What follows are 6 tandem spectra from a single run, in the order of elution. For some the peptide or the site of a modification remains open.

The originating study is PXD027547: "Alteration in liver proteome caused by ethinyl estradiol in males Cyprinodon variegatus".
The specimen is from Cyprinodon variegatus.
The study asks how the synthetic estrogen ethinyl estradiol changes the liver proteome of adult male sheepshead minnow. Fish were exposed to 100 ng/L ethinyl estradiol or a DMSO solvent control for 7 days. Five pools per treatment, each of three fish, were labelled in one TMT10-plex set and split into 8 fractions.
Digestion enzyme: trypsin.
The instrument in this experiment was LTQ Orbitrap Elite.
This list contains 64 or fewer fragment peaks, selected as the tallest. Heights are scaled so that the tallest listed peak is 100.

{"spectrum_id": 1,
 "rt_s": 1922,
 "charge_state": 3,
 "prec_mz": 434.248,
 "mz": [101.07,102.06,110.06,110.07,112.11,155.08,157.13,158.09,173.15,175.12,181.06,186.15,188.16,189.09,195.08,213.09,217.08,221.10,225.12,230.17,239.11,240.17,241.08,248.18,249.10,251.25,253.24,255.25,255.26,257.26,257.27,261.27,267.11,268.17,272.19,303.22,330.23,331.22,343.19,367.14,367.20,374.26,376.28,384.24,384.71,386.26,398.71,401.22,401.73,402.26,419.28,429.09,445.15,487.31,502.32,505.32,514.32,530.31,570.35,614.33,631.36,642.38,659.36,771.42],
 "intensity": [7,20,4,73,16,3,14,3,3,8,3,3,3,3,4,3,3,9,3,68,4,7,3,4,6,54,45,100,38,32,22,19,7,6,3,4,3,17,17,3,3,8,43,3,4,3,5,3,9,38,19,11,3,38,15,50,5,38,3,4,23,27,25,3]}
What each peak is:
- 376.28: y(1) +K[+229.1629]
- 505.32: y(2) +E
- 642.38: y(3) +H
- 771.42: y(4) +E
- 331.22: b(1) +[+229.1629]-T
- 402.26: b(2) +A
- 530.31: b(3) +Q
- 659.36: b(4) +E
- 398.71: b(5)++ +H
- 487.31: y(2)-H2O
- 384.24: b(2)-H2O
- 303.22: a(1)
- 374.26: a(2)
- 502.32: a(3)
- 631.36: a(4)
- 101.07: Q immonium
- 102.06: E immonium
- 110.07: H immonium
- 230.17: tag ion
Putative peptide: [+229.1629]-TAQEHEK[+229.1629] (prob. 95%)
Modified residues: a TMT 6/10/11-plex tag on the N-terminus and a TMT 6/10/11-plex tag on K7 | Calculated monoisotopic mass: 1299.7189 Da | Order not fixed by the main ion series: none

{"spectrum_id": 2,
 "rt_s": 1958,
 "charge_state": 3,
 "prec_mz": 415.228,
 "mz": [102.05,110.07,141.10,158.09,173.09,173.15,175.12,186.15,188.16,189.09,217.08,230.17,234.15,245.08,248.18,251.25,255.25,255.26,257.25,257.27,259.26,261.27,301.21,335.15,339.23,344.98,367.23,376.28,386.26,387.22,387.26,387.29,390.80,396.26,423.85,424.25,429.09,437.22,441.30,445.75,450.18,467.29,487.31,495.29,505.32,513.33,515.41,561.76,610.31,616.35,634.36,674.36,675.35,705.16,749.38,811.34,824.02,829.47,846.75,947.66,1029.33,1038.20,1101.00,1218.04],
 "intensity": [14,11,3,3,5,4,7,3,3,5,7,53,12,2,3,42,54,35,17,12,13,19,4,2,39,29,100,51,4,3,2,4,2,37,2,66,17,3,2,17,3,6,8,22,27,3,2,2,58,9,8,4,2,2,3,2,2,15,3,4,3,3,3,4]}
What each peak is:
- 376.28: y(1) +K[+229.1629]
- 505.32: y(2) +E
- 634.36: y(3) +E
- 749.38: y(4) +D
- 367.23: b(1) +[+229.1629]-H
- 424.25: b(2) +G
- 495.29: b(3) +A
- 610.31: b(4) +D
- 487.31: y(2)-H2O
- 616.35: y(3)-H2O
- 339.23: a(1)
- 396.26: a(2)
- 467.29: a(3)
- 217.08: DE-CO internal
- 245.08: DE internal
- 102.05: E immonium
- 110.07: H immonium
- 230.17: tag ion
Putative peptide: [+229.1629]-HGADEEK[+229.1629] (prob. 95%)
Modified residues: a TMT 6/10/11-plex tag on the N-terminus and a TMT 6/10/11-plex tag on K7 | Calculated monoisotopic mass: 1242.6610 Da | Order not fixed by the main ion series: none

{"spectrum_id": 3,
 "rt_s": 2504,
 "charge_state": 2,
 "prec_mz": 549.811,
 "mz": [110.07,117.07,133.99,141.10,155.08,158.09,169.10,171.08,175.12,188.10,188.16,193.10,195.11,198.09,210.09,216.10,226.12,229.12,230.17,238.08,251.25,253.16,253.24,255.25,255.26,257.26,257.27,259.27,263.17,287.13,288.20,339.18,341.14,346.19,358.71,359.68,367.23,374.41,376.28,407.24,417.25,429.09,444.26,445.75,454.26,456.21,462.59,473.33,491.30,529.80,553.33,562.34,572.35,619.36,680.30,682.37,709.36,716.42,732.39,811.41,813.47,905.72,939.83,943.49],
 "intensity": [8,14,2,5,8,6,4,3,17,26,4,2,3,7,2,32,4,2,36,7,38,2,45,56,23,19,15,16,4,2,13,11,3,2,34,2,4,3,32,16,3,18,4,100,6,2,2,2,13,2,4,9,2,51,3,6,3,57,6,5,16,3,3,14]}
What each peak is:
- 175.12: y(1) +R
- 288.20: y(2) +L
- 417.25: y(3) +E
- 732.39: y(6) +SVE
- 367.23: b(1) +[+229.1629]-H
- 454.26: b(2) +S
- 553.33: b(3) +V
- 682.37: b(4) +E
- 811.41: b(5) +E
- 158.09: y(1)-NH3
- 110.07: H immonium
- 230.17: tag ion
Putative peptide: [+229.1629]-HSVEELR (prob. 80%); or none of these (prob. 20%)

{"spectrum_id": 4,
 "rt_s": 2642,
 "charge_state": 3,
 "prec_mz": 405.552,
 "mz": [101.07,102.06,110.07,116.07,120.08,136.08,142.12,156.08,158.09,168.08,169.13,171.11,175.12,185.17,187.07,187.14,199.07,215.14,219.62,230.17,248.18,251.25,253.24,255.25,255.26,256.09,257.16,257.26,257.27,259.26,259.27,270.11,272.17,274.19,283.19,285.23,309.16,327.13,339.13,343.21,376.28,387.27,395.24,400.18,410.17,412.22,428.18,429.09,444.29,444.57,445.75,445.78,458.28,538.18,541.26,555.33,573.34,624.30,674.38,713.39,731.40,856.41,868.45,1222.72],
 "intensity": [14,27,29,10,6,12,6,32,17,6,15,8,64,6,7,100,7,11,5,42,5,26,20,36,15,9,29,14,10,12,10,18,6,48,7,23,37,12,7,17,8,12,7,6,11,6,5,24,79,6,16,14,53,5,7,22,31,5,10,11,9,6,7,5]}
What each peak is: nothing assigned
Putative peptide: unassigned

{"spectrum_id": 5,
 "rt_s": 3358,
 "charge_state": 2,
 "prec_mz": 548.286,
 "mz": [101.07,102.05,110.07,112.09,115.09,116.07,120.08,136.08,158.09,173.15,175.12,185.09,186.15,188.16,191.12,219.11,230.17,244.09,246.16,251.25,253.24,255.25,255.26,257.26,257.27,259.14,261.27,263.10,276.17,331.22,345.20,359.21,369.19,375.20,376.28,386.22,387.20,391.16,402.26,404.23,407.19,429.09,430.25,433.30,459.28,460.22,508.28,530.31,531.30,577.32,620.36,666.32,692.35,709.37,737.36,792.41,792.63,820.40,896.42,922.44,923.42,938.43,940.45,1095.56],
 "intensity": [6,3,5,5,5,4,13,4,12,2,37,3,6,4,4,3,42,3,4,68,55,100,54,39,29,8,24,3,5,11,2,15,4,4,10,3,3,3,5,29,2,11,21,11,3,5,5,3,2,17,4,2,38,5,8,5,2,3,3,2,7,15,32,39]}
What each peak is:
- 175.12: y(1) +R
- 276.17: y(2) +T
- 404.23: y(3) +Q
- 666.32: y(5) +FD
- 737.36: y(6) +A
- 359.21: b(1) +[+229.1629]-E
- 430.25: b(2) +A
- 577.32: b(3) +F
- 692.35: b(4) +D
- 820.40: b(5) +Q
- 158.09: y(1)-NH3
- 259.14: y(2)-NH3
- 386.22: y(3)-H2O
- 387.20: y(3)-NH3
- 331.22: a(1)
- 402.26: a(2)
- 792.41: a(5)
- 1095.56: precursor
- 391.16: FDQ internal
- 101.07: Q immonium
- 102.05: E immonium
- 112.09: R-NH3 immonium
- 120.08: F immonium
- 230.17: tag ion
Putative peptide: [+229.1629]-EAFDQTR (prob. 85%); or none of these (prob. 15%)
Modified residues: a TMT 6/10/11-plex tag on the N-terminus | Calculated monoisotopic mass: 1094.5559 Da | Order not fixed by the main ion series: none

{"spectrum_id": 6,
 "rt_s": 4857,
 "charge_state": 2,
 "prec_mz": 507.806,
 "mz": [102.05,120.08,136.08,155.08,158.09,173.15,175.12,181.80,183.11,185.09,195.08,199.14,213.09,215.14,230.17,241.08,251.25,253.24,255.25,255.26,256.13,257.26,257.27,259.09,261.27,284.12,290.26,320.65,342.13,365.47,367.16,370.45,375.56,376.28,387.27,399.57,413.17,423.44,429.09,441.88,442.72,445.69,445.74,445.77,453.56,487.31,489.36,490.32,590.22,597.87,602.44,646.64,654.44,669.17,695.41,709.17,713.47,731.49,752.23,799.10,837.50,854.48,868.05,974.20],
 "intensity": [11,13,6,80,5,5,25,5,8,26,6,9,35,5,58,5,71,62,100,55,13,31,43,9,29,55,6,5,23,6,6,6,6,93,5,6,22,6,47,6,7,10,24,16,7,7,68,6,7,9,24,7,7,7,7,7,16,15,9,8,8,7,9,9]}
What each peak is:
- 376.28: y(1) +K[+229.1629]
- 489.36: y(2) +I
- 602.44: y(3) +L
- 259.09: b(2) +[+42.0106]-DT
- 413.17: b(4) +PG
- 241.08: b(2)-H2O
- 230.17: tag ion
Putative peptide: [+42.0106]-DTPGLIK[+229.1629] (prob. 25%); or [+42.0106]-DTPGIIK[+229.1629] (prob. 25%); or none of these (prob. 50%)